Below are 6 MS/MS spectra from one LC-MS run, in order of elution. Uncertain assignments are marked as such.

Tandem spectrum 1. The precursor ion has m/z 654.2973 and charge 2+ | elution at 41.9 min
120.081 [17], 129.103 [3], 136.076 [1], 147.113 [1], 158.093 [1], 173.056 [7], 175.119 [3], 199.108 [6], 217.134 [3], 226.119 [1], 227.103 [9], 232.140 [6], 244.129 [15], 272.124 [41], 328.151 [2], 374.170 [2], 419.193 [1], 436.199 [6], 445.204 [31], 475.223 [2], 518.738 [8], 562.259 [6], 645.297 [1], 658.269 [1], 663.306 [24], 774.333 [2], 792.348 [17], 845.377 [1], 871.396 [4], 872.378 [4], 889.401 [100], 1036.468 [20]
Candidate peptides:
#1 DGVFPETSNEGR (near certain, 99%)
Peak identities: immonium F (120.081); y1-NH3 (158.093); b2 (173.056); y1 (175.119); int PE-CO (199.108); int PE (227.103); y2 (232.140); a3 (244.129); b3 (272.124); int PET (328.151); int FPE (374.170); b4 (419.193); y8-H2O++ (436.199); y8++ (445.204); y4 (475.223); y9++ (518.738); y5 (562.259); int PETSNE (658.269); y6 (663.306); y7-H2O (774.333); y7 (792.348); y8-H2O (871.396); y8-NH3 (872.378); y8 (889.401); y9 (1036.468)

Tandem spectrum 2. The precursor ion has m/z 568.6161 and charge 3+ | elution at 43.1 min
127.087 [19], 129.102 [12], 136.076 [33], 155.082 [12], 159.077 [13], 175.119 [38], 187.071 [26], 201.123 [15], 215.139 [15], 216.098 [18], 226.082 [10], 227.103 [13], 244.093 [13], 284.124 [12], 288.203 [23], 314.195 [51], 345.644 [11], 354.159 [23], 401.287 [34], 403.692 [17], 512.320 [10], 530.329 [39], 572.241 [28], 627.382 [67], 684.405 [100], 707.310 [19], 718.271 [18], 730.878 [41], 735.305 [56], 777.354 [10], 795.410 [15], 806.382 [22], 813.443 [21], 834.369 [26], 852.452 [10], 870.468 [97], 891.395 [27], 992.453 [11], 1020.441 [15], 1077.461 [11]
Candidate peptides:
#1 NEGRDYVGEGPEILR (near certain, 99%)
Peak identities: int GP-CO (127.087); immonium Y (136.076); int GP (155.082); int EG-CO (159.077); y1 (175.119); int EG (187.071); a2 (216.098); b2-H2O (226.082); int PE (227.103); b2 (244.093); int EGP (284.124); y2 (288.203); y5++ (314.195); y3 (401.287); y4-H2O (512.320); y4 (530.329); b5 (572.241); y5 (627.382); y6 (684.405); a6 (707.310); y13++ (730.878); b6 (735.305); a7 (806.382); y7 (813.443); b7 (834.369); y8-H2O (852.452); y8 (870.468); b8 (891.395); b9 (1020.441); b10 (1077.461)

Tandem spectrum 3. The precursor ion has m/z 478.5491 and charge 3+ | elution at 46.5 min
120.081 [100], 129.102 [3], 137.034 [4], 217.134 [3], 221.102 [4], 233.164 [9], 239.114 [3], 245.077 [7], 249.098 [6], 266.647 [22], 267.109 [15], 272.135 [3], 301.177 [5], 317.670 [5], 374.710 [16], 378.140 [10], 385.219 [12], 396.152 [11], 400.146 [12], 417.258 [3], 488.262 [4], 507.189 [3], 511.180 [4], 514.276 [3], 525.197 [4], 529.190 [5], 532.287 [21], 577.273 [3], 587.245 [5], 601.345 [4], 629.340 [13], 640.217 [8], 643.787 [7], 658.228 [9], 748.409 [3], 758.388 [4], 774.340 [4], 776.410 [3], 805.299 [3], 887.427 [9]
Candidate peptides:
#1 FLRDPFEEHED (near certain, 99%)
Peak identities: immonium F (120.081); a2 (233.164); int EH-CO (239.114); y2-H2O (245.077); int EH-H2O (249.098); b4++ (266.647); int EH (267.109); int RD (272.135); int EEH-H2O (378.140); int LRD (385.219); int EEH (396.152); y3 (400.146); b3 (417.258); y4-H2O (511.180); b4-H2O (514.276); int EEHE (525.197); y4 (529.190); b4 (532.287); b9-H2O++ (577.273); y9++ (587.245); a5 (601.345); b5 (629.340); y5-H2O (640.217); y10++ (643.787); y5 (658.228); a6 (748.409); b6-H2O (758.388); b6 (776.410); y6 (805.299); b7-H2O (887.427)

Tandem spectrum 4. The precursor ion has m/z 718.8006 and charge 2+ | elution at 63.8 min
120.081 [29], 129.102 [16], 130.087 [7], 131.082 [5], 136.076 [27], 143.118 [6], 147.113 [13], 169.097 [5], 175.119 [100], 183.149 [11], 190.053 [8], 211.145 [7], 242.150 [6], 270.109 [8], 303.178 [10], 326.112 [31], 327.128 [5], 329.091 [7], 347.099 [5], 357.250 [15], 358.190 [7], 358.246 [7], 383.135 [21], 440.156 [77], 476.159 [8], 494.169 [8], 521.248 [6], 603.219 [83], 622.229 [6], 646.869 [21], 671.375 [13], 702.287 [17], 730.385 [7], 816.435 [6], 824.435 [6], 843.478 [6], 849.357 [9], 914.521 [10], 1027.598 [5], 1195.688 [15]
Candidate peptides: no peptide assigned

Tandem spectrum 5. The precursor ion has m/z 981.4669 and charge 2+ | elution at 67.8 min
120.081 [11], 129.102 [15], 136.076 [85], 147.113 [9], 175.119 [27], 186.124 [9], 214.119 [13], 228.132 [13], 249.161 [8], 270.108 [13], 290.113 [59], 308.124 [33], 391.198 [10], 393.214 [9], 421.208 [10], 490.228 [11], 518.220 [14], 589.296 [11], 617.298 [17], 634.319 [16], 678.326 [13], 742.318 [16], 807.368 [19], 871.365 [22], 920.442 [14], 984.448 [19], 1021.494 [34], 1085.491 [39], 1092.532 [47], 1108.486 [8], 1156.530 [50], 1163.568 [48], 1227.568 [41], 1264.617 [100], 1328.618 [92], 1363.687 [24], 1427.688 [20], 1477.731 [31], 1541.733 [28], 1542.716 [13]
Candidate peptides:
#1 GSYLNVTAATIEQM[Oxidation]YER (near certain, 99%)
Peak identities: immonium Y (136.076); y1 (175.119); int NV-CO (186.124); int NV (214.119); int LN (228.132); b3-H2O (290.113); b3 (308.124); int YLN (391.198); a4 (393.214); b4 (421.208); b5-NH3 (518.220); b6-NH3 (617.298); b6 (634.319); y5-CH4SO (678.326); y5 (742.318); y6-CH4SO (807.368); y6 (871.365); y7-CH4SO (920.442); y7 (984.448); y8-CH4SO (1021.494); y8 (1085.491); y9-CH4SO (1092.532); y9 (1156.530); y10-CH4SO (1163.568); y10 (1227.568); y11-CH4SO (1264.617); y11 (1328.618); y12-CH4SO (1363.687); y12 (1427.688); y13-CH4SO (1477.731); y13 (1541.733)

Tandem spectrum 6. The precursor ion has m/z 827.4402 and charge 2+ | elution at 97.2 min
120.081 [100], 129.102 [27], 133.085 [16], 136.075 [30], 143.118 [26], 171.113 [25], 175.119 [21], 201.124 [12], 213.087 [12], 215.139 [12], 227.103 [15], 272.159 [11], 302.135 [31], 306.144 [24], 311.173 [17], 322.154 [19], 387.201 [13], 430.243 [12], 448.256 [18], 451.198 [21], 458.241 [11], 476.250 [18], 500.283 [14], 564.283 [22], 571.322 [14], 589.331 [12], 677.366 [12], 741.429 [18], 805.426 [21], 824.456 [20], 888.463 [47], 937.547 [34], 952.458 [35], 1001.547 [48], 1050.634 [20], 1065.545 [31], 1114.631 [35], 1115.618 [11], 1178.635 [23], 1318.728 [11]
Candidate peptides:
#1 GLTGFLLM[Oxidation]QLLEM[Oxidation]R (near certain, 99%)
Peak identities: immonium F (120.081); a2 (143.118); b2 (171.113); y1 (175.119); int LT (215.139); b3 (272.159); int TGF (306.144); b4-H2O (311.173); y2 (322.154); y3-CH4SO (387.201); a5 (448.256); y3 (451.198); b5-H2O (458.241); b5 (476.250); y4-CH4SO (500.283); y4 (564.283); b6-H2O (571.322); b6 (589.331); y5 (677.366); y6-CH4SO (741.429); y6 (805.426); y7-CH4SO (888.463); y7 (952.458); y8-CH4SO (1001.547); y8 (1065.545); y9-CH4SO (1114.631); y9 (1178.635); y11-CH4SO (1318.728)

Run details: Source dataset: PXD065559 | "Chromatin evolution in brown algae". The study surveys histone post-translational modifications across brown algae and an outgroup to trace chromatin evolution. Histones from fertile gametophytes of several species were profiled by mass spectrometry to identify modifications, alongside ChIP-seq and RNA-seq. Sample details: organism: Undaria pinnatifida; medium: Provasoli enriched seawater; extract: acid-extracted histones, in-gel trypsin digest; method: Orbitrap Astral, data-dependent acquisition. Cleaved with trypsin. How were the ions fragmented? By HCD.